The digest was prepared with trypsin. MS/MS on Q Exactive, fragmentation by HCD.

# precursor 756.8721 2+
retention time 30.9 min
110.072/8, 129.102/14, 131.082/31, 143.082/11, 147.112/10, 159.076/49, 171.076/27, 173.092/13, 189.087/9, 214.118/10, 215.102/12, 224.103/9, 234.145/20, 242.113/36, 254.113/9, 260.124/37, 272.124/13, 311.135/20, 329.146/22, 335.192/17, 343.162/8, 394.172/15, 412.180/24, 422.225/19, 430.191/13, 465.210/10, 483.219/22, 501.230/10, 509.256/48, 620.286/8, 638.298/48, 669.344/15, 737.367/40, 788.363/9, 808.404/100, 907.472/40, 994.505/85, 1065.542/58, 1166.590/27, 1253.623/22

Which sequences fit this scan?
SATSTASVAVESSTSK - 99%

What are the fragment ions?
y1-H2O 129.102, a2 131.082, y1 147.112, b2 159.076, internal TS-H2O 171.076, internal AT 173.092, internal TS 189.087, y2 234.145, b3-H2O 242.113, b3 260.124, b4-H2O 329.146, y3 335.192, y4 422.225, b5-H2O 430.191, b6-H2O 501.230, y5 509.256, y6-H2O 620.286, y6 638.298, y7 737.367, y8 808.404, y9 907.472, y10 994.505, y11 1065.542, y12 1166.590, y13 1253.623

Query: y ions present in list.
y1, y2, y3, y4, y5, y6, y7, y8, y9, y10, y11, y12 and y13.

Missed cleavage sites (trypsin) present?
Zero missed sites.

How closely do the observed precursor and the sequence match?
m/z calculated: 756.8730. Resulting error: -1.2 ppm.

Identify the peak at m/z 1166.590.
Ion: y12. m/z: 1166.590. Corresponds to the last 12 residues (TASVAVESSTSK), charge 1+.